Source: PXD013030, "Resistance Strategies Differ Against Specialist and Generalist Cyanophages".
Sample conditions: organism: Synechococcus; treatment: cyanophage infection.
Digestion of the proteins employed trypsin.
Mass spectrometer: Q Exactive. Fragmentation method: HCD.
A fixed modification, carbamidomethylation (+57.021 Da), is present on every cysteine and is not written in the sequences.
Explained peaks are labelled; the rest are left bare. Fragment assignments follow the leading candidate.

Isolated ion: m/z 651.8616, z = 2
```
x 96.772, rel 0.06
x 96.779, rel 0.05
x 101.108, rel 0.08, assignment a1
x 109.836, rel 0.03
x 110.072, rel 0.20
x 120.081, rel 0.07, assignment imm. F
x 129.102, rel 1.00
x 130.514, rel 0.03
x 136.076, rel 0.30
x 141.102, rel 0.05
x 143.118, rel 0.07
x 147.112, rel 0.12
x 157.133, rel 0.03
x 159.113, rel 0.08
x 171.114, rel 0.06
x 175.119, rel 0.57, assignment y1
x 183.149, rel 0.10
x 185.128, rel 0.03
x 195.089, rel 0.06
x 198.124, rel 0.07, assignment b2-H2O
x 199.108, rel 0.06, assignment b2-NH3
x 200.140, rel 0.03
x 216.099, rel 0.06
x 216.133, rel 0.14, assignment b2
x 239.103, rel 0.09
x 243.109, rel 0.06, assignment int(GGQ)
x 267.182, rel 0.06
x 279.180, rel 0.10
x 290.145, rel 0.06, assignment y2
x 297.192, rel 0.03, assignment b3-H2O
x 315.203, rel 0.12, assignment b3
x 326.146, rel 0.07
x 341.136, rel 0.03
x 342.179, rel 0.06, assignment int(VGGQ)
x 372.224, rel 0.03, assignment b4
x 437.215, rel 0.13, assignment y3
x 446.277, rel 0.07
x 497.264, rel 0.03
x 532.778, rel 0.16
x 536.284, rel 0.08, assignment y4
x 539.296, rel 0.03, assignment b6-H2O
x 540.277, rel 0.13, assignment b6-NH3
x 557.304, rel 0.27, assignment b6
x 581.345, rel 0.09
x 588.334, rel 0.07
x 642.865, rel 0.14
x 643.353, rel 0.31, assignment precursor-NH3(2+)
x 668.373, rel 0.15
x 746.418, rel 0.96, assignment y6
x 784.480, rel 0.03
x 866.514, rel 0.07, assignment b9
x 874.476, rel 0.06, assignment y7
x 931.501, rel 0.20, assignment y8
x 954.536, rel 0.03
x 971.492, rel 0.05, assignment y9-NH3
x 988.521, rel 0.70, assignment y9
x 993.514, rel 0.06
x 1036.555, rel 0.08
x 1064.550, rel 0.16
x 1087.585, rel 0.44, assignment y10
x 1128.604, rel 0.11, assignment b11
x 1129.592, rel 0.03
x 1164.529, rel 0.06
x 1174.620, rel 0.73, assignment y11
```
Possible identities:
1) KSVGGQPIVFDR [confident, 99%]
Mods: none
Formula: C58H95N17O17
Backbone bonds with an ion: 10 of 11
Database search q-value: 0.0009
Peptide ends: one end was not made by the enzyme